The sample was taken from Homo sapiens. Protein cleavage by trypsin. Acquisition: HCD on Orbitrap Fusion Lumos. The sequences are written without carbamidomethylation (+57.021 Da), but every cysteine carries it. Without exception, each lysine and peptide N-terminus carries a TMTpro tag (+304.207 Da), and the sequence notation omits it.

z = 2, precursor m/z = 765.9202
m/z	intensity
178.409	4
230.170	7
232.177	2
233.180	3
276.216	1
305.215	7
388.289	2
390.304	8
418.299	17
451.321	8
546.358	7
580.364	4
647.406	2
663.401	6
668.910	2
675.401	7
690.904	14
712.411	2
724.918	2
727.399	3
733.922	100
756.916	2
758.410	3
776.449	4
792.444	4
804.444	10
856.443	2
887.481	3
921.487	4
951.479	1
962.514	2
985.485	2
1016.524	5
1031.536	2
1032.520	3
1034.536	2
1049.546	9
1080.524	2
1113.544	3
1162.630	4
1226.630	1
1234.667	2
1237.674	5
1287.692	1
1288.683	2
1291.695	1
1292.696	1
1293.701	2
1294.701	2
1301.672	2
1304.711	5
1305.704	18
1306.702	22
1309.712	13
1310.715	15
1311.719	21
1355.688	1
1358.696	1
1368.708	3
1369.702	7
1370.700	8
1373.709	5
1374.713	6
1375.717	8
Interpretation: IQEEM(+15.99)EK (prob. 0.99)
Mods: oxidation on M5 | Chemical formula: C53[13C]14H113N11[15N]4O22S | Theoretical neutral mass: 1529.8256 Da | Precursor error: +0.1 ppm | Matched intensity: 52% | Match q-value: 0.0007 | Order not shown by the fragments: none
Peak annotations: cleaved tag (305.22) | a1 (390.30) | b1 (418.30) | y1 (451.32) | b2 (546.36) | y2 (580.36) | a3 (647.41) | y3-CH4SO (663.40) | b3 (675.40) | y3 (727.40) | prec-CH4SO²⁺ (733.92) | prec-H2O²⁺ (756.92) | a4 (776.45) | y4-CH4SO (792.44) | b4 (804.44) | y4 (856.44) | b5-CH4SO (887.48) | y5-CH4SO (921.49) | b5 (951.48) | y5 (985.49) | b6-CH4SO (1016.52) | y6-CH4SO (1049.55) | b6 (1080.52) | y6 (1113.54)